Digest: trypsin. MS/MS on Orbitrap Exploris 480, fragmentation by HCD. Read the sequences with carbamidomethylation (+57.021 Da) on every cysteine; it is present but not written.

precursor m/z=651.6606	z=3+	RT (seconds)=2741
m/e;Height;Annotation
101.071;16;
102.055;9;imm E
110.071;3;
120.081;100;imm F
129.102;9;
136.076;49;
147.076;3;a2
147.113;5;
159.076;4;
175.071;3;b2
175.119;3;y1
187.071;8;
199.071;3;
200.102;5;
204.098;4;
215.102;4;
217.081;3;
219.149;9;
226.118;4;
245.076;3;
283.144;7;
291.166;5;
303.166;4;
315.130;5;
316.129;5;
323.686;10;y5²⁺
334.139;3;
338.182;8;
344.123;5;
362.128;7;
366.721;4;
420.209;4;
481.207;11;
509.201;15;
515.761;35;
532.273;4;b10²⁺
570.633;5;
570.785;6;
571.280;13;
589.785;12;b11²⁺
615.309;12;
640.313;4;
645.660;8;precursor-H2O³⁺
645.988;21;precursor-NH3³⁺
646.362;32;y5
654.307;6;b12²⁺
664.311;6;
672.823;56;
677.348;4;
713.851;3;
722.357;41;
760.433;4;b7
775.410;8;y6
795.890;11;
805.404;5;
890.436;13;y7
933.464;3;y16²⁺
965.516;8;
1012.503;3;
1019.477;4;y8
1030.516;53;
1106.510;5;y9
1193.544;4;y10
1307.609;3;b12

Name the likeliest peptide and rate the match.
SSSRKTISSEDEPFNLR
How sure: very high, 99%
Runners-up: none close

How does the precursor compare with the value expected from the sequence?
Compared with the calculated m/z (651.6606), the error amounts to 0.0 ppm.

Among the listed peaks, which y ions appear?
y1, y5, y6, y7, y8, y9, y10 and y16.